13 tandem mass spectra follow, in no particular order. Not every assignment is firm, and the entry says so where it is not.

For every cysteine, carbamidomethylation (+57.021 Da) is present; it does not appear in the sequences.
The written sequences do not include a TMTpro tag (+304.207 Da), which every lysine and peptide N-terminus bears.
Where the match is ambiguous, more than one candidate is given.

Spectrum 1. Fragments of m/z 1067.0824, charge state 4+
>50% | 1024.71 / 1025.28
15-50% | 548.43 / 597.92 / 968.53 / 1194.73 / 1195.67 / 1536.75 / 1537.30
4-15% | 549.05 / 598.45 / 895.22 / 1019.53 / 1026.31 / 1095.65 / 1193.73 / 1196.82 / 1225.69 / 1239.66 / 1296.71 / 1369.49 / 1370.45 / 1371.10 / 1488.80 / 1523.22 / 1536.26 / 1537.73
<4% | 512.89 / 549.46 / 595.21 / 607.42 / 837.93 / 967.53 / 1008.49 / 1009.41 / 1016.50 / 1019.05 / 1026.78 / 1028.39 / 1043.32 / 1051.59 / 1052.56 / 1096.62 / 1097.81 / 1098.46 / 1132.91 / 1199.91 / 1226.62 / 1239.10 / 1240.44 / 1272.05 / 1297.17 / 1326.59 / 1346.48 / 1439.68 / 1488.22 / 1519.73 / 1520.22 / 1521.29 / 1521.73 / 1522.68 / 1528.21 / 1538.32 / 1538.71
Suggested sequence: KSEAAVPPWVDTNDEETIQQQILALSADKR, highly likely, 90%
Chemical formula: C169[13C]21H309N43[15N]6O60; Bonds covered: 3 of 29; Order taken from the database: K1-A5, P7-D28, K29-R30
Fragment matches: b4 or y24+++ 1024.71; b6 1194.73; b6 iso1 1195.67; y24++ 1536.75; b6++ 597.92; b5++ 548.43; b5 1095.65; b5 iso1 1096.62; y2 607.42

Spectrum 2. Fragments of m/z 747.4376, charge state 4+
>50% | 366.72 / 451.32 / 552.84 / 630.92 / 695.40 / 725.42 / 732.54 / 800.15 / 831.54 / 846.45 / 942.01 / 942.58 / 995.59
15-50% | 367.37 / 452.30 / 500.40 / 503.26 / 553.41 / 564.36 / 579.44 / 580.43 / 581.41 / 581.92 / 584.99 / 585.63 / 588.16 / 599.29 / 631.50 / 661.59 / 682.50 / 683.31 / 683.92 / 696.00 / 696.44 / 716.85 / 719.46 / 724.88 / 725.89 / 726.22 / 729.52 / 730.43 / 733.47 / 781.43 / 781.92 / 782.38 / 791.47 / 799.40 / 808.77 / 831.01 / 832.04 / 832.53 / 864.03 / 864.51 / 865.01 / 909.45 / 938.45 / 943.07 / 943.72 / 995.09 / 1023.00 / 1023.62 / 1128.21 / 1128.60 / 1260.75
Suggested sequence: IVSWSQVGVEPSIMGIGPIPAIK, highly likely, 90%
Chemical formula: C126[13C]14H230N28[15N]4O36S; Bonds covered: 9 of 22; Order taken from the database: I1-V7, G8-V9, P11-M14, I16-G17, P18-I19, P20-A21
Fragment matches: y1 451.32; y4 732.54; y6 942.58; y16++ 942.01; y4++ 366.72; y13++ 799.40; y4 iso1 733.47; y2 564.36; b15++ 938.45; b19++ 1128.21; b9 1260.75; y14++ 864.03; b14++ 909.45; y9++ 585.63; b17++ 1023.00; y1 iso1 452.30

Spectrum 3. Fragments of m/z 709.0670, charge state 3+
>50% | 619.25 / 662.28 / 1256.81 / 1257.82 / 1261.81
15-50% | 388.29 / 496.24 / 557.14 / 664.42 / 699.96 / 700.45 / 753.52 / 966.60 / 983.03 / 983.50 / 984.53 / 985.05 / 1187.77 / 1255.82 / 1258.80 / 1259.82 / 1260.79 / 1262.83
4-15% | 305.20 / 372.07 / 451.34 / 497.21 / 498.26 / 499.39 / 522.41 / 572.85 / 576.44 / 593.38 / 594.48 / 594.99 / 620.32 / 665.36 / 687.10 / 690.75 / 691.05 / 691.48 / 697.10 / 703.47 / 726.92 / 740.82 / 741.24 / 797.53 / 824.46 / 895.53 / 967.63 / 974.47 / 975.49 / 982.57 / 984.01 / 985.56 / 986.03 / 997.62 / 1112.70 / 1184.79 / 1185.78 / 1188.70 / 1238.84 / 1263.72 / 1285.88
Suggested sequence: KASQQSNQIQTQR, about even, 45%
Fragment matches: b3 895.53; parent-H2O+++ 703.47; b6 1238.84; y8 974.47; b5++ 576.44; b8++ 740.82; b9++ 797.53

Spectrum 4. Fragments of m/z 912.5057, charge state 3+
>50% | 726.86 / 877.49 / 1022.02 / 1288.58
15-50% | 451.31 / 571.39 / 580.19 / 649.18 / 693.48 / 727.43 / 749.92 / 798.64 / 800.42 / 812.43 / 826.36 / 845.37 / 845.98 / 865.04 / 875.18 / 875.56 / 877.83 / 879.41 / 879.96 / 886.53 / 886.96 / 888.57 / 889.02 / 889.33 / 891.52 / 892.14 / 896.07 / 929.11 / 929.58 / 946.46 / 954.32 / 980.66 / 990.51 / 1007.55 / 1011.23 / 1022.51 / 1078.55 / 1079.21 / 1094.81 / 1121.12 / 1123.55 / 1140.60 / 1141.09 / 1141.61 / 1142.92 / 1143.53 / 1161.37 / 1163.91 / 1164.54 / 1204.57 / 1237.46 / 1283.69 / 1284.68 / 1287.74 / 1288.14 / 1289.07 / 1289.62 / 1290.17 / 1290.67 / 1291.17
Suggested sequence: STSKEPVDFEQWIEK, almost certain, 99%
Chemical formula: C106[13C]21H198N22[15N]6O37; Bonds covered: 7 of 14; Order taken from the database: S1-E5, P6-D8, I13-E14
Fragment matches: b8++ 726.86; b12++ 1022.02; b11++ 929.11; y3 693.48; b5++ 571.39; y7 1283.69; b3 or y2 580.19; b10++ 865.04; y1 451.31; y7 iso1 1284.68; y4 879.41; y5 1007.55; b9++ 800.42; y12++ or b13++ 1078.55; y5-NH3 990.51; b5-H2O 1123.55

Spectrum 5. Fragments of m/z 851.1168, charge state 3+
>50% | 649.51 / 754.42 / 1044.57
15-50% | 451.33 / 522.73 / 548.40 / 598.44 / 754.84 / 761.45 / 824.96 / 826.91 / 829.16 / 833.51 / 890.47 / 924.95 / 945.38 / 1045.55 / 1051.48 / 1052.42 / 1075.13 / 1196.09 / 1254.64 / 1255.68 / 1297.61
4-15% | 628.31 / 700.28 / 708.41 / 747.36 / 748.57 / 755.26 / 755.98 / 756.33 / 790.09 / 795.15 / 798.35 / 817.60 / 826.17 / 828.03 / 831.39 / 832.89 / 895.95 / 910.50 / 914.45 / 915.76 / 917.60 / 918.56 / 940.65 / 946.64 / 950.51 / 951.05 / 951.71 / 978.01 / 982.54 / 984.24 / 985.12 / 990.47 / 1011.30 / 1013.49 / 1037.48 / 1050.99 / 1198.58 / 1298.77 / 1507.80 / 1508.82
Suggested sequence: SNYFEVPLPYFEYFK, almost certain, 99%
Chemical formula: C114[13C]14H177N19[15N]4O31; Bonds covered: 8 of 14; Order taken from the database: S1-E5, P7-L8, P9-Y10
Fragment matches: b6 1044.57; y7++ 649.51; y9++ 754.42; b8 1254.64; y1 451.33; b6 iso1 1045.55; b8 iso1 1255.68; y2 598.44; b5 945.38; y7 1297.61; y3 761.45; b14++ 1051.48; y4 890.47; y9 iso1 1508.82; y7 iso1 1298.77; y5 1037.48; y9 1507.80; b12++ 895.95; b11++ 831.39; b4-H2O 798.35; b8++ 628.31

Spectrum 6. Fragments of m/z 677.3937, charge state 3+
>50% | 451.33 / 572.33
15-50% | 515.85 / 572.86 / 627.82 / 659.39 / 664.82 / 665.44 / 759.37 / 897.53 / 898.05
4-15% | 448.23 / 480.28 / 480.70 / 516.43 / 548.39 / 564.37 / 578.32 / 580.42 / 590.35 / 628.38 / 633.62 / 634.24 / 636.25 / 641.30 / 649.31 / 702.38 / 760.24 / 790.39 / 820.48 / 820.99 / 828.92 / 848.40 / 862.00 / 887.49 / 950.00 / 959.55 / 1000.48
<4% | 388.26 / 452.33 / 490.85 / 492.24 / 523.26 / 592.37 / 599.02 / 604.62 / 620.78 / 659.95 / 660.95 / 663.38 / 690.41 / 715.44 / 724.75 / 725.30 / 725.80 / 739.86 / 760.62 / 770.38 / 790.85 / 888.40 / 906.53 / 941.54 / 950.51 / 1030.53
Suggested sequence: IEIEAVAIQGPLTTASL, highly likely, 90%
Chemical formula: C85[13C]7H157N19[15N]2O29; Bonds covered: 6 of 16; Order taken from the database: I1-V6, P11-L12, T13-L17
Fragment matches: b8++ 572.33; b7++ 515.85; b15-H2O++ 897.53; y8 759.37; b10++ 664.82; b6++ 480.28; y7 702.38; y9 887.49; y10 1000.48; y8 iso1 760.24; b6 959.55; b7 1030.53; y9 iso1 888.40; y5 492.24

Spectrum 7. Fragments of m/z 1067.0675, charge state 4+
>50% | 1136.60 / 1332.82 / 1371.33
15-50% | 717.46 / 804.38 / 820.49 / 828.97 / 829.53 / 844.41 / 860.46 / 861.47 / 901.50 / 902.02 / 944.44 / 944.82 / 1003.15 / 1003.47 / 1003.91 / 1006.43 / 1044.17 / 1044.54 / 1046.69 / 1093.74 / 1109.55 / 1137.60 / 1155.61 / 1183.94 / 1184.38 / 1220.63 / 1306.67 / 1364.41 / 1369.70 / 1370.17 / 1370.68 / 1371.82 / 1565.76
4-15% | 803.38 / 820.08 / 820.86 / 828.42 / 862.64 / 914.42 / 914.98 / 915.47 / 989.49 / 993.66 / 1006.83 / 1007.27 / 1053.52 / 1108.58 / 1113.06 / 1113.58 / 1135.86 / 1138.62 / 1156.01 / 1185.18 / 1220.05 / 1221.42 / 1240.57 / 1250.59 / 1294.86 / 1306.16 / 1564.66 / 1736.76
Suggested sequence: ALLDFEDKDGDKVVAGDEWLFEGPGTYIPR, almost certain, 99%
Chemical formula: C177[13C]21H301N39[15N]6O58; Bonds covered: 13 of 29; Order taken from the database: A1-D4, F5-E6, K8-D9, G10-D11, V13-A15, G16-D17, E18-W19, P24-R30
Fragment matches: y10 1136.60; b17+++ 901.50; y8 860.46; b19+++ 1006.43; y10 iso1 1137.60; y18++ 1003.47; b20+++ 1044.17; y26+++ 1183.94; b4 717.46; y9 989.49; y7 803.38; y23+++ 1053.52; y21++ 1306.16; b6 993.66; b7 1108.58; y19++ 1220.05; y13 1564.66; b11++ 914.42; b9++ 828.42; y15 1736.76

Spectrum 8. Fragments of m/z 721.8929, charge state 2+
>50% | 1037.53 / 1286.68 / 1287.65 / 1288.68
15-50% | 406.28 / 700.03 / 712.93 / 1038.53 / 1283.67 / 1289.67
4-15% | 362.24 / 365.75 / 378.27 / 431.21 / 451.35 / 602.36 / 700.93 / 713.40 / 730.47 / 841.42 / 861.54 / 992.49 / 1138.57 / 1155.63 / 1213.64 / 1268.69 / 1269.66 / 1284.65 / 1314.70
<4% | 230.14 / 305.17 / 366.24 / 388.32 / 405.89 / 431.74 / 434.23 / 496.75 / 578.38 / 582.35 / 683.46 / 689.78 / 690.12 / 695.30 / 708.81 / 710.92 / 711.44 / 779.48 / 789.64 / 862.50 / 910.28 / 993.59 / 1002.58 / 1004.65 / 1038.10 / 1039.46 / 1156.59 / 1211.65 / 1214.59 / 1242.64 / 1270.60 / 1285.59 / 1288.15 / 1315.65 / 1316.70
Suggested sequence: TPVQMMYLR, almost certain, 99%
Chemical formula: C58[13C]7H108N14[15N]2O16S2; Bonds covered: 7 of 8; Order taken from the database: P2-V3
Fragment matches: y8 1037.53; b1 406.28; parent-H2O++ 712.93; b6 992.49; b8 1268.69; b7 1155.63; b5 861.54; y3 451.35; b4 730.47; b3 602.36; a1 378.27; y6 841.42; b8 iso1 1269.66; b7-NH3 1138.57; b6 iso1 993.59; y3-NH3 434.23; b5 iso1 862.50; b7 iso1 1156.59; y4 582.35

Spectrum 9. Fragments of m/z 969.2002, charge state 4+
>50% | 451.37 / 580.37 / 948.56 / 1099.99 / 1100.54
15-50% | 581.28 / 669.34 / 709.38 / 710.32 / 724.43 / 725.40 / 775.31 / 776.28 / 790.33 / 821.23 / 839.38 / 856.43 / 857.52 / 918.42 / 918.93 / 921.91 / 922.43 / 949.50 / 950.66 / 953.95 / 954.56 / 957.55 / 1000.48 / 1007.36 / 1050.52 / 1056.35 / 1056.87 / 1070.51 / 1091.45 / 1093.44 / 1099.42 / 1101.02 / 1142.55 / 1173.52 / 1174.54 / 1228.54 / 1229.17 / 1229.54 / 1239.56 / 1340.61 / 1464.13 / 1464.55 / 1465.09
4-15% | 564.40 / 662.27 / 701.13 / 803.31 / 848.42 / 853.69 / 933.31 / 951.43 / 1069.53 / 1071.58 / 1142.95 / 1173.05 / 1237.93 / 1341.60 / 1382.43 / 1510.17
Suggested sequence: ELDQGTPQYMENMEQVFEQCQQFEEK, highly likely, 90%
Chemical formula: C154[13C]14H255N37[15N]4O57S3; Bonds covered: 10 of 25; Order taken from the database: E1-D3, G5-T6, P7-M13, E14-V16, E18-Q22
Fragment matches: b6 948.56; b16++ 1099.99; y1 451.37; y2 580.37; y3 709.38; b6 iso1 949.50; y4 856.43; b18-H2O++ 1228.54; y2 iso1 581.28; y4 iso1 857.52; b13++ 921.91; y3 iso1 710.32; b4 790.33; y20++ 1464.13; b17++ 1173.05; b3 662.27

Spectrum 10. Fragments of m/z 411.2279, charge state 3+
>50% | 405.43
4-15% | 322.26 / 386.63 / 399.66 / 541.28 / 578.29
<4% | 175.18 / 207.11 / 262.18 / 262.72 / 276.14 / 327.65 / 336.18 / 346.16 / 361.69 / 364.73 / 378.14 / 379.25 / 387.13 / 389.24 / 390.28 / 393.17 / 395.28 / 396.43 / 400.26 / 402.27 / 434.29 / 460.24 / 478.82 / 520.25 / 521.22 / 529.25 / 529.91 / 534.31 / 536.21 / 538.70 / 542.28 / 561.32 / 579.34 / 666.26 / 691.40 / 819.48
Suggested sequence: ESGLQHTR, almost certain, 99%
Chemical formula: C45[13C]7H87N15[15N]2O17; Bonds covered: 5 of 7; Order taken from the database: S2-G3, Q5-H6
Fragment matches: parent-H2O+++ 405.43; b3 578.29; y4 541.28; y7++ 399.66; b3-NH3 561.32; b4 691.40; b7++ 529.25; b1 434.29; y1 175.18; y2 276.14; b3 iso1 579.34; y4 iso1 542.28

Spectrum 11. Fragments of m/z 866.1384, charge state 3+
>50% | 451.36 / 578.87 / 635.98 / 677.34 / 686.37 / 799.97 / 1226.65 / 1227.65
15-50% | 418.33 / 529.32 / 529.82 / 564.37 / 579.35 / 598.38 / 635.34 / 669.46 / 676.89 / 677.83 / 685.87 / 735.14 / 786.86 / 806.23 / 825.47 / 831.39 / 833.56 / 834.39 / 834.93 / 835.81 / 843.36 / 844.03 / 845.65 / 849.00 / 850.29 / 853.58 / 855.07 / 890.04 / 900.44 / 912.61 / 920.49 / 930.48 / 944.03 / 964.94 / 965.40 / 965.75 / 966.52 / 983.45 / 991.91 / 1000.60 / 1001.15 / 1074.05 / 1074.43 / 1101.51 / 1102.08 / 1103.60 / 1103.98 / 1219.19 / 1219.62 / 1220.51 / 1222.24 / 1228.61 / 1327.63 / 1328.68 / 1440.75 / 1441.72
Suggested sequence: LPNFGSHVLTPAEMEAFK, almost certain, 99%
Chemical formula: C107[13C]14H188N24[15N]4O32S; Bonds covered: 12 of 17; Order taken from the database: P2-G5, P11-E13
Fragment matches: y8 1226.65; y8 iso1 1227.65; b10++ 686.37; b8++ 578.87; y1 451.36; b17++ 1074.05; b10-H2O++ 676.89; b7++ 529.32; y2 598.38; b9++ 635.34; b5 833.56; b14++ 900.44; b13++ 834.93; y9 1327.63; b6 920.49; b1 418.33; y3 669.46; y10 1440.75; b15++ 964.94; y10 iso1 1441.72; b13-H2O++ 825.47

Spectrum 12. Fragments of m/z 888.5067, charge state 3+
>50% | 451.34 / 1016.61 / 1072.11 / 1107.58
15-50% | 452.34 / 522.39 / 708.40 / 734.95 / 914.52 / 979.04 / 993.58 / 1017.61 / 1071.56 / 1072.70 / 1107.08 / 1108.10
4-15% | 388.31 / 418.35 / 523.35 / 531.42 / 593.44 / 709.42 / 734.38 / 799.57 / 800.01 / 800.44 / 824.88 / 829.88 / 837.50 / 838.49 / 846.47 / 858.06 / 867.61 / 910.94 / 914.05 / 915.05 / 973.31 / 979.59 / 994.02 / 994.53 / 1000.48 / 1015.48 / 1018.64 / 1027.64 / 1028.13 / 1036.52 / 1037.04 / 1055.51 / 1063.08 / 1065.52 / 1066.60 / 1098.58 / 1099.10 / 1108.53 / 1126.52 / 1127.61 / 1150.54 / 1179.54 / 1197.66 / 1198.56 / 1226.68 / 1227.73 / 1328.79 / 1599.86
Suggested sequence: ILNNSGLPITSAIDLEDAAK, almost certain, 99%
Chemical formula: C105[13C]14H201N25[15N]4O38; Bonds covered: 11 of 19; Order taken from the database: N3-S5, G6-L7, P8-I9, T10-I13, D14-L15
Fragment matches: y1 451.34; b19++ 1107.58; b7 1016.61; y2 522.39; b7 iso1 1017.61; y1 iso1 452.34; y4 708.40; b16++ 979.04; b18++ 1071.56; b15++ 914.52; b13++ 800.44; y5 837.50; b1 418.35; y3 593.44; y2 iso1 523.35; b9 1226.68; b12-H2O++ 734.38; y7 1065.52; y4 iso1 709.42; b5 846.47; y5 iso1 838.49; b2 531.42; y7 iso1 1066.60

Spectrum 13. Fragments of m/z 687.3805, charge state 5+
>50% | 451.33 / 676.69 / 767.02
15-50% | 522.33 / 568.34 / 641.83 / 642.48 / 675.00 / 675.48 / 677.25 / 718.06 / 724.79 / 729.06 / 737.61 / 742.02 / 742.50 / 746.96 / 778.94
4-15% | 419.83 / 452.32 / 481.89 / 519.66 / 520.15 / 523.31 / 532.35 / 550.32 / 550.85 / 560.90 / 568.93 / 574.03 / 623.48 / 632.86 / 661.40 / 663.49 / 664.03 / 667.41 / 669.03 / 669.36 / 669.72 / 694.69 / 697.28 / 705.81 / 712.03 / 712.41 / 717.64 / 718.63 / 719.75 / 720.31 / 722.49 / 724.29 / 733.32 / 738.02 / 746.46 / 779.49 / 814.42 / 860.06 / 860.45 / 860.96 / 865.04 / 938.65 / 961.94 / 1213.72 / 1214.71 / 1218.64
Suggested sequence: KTPQGPPEIYSDTQFPSLQSTAK, almost certain, 99%
Chemical formula: C136[13C]21H249N31[15N]6O47; Bonds covered: 10 of 22; Order taken from the database: T2-Q4, P6-E8, S11-F15, P16-S20
Fragment matches: y1 451.33; y2 522.33; y8++ 568.34; b1 737.61; b9++ 778.94; b10++ 860.45; y1 iso1 452.32; b4++ 532.35; y2 iso1 523.31; b8++ 722.49; b5++ 560.90; y3 623.48

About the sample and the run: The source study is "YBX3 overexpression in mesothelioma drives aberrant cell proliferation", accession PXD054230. Biological source: Homo sapiens. Experimental condition: material: cultured cells; mixed conditions: mesothelioma patient-derived cell lines 7T, 8T, 13T and healthy primary control cells. Proteins were subjected to digestion with trypsin. MS instrument: Orbitrap Fusion Lumos | fragmentation: CID. Low-resolution MS/MS; allow 0.5 m/z on fragment masses.